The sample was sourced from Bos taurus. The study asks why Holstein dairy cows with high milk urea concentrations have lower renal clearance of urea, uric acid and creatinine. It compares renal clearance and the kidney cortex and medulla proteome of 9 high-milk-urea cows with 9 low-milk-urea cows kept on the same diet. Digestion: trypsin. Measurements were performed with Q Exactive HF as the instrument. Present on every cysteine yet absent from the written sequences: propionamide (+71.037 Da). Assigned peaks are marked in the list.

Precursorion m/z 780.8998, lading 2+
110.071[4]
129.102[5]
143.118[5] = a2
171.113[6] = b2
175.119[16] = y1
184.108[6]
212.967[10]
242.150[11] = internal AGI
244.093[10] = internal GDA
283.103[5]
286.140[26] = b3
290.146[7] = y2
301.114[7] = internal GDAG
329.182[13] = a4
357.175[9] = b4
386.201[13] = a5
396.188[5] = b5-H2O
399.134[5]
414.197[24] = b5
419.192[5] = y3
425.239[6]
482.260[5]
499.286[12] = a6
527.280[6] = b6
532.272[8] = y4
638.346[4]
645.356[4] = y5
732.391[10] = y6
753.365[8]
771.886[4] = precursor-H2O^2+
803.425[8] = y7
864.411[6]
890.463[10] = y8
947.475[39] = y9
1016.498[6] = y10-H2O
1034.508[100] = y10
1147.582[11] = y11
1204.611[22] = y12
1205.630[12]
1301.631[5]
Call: LGDAGISGSASILEDR
P(correct): 0.99
Alternative assignments: none
Elemental formula: C64H109N19O26; Monoisotopic mass: 1559.7791 Da; Error: +3.8 ppm; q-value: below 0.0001; Observed mass: 1559.785 Da; Order not fixed by the main ion series: L1-G2